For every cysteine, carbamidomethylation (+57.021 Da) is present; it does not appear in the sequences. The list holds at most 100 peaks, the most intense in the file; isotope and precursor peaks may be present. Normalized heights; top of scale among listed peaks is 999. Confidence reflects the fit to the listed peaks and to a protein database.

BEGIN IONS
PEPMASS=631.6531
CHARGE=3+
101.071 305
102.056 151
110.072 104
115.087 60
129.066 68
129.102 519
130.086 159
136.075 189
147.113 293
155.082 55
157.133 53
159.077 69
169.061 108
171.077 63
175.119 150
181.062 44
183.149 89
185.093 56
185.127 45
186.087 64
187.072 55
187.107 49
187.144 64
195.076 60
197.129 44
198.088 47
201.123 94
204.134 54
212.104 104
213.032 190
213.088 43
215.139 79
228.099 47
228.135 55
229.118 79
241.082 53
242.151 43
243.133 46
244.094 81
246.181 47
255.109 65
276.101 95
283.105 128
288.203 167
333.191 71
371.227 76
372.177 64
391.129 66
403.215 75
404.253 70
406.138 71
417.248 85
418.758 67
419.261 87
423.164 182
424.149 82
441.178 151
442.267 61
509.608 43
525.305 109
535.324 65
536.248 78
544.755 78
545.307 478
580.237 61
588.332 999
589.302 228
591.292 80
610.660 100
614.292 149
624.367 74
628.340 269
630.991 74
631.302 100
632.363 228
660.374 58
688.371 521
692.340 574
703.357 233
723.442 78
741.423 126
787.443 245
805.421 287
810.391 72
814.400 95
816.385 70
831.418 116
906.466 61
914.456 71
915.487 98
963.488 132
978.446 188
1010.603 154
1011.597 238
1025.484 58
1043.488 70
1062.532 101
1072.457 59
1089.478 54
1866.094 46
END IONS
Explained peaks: 101.071 imm. Q, 102.056 imm. E, 129.102 y1-H2O, 130.086 y1-NH3, 147.113 y1, 246.181 y2, 371.227 b3, 391.129 internal-M[Oxidation]QD, 404.253 y4, 442.267 b4, 525.305 b5-CH4SO, 544.755 y10-H2O++, 588.332 y6, 589.302 b5, 624.367 b6-CH4SO, 660.374 a6, 688.371 b6, 703.357 y7, 723.442 b7-CH4SO, 787.443 b7, 814.400 y8-NH3, 831.418 y8, 914.456 y9-CH4SO, 915.487 b8, 978.446 y9, 1062.532 b9, 1089.478 y10-NH3
Candidate peptides:
* KLEAM[Oxidation]VVQM[Oxidation]QDPSTGVK: 0.99
Modifications: oxidation on M5 and oxidation on M9; Formula: C79H137N21O28S2; Theoretical neutral mass: 1891.9383 Da; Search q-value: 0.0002; Order not fixed by the main ion series: K1-E3, P12-S13, T14-G15

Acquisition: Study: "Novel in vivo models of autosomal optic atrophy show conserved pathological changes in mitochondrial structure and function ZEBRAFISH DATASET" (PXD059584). The biological material was derived from Danio rerio. 25 larval heads lysed in LYSE buffer with beads and sonication; iST kit (PreOmics) digestion; C18 nano-LC (Ultimate 3000 RSLCnano) on Q Exactive, HCD; MaxQuant label-free quantification. The sample: material: larval heads. The digesting enzyme was trypsin. Acquisition was done on Q Exactive. Fragment m/z values are singly charged equivalents where a charge could be assigned, and as recorded otherwise.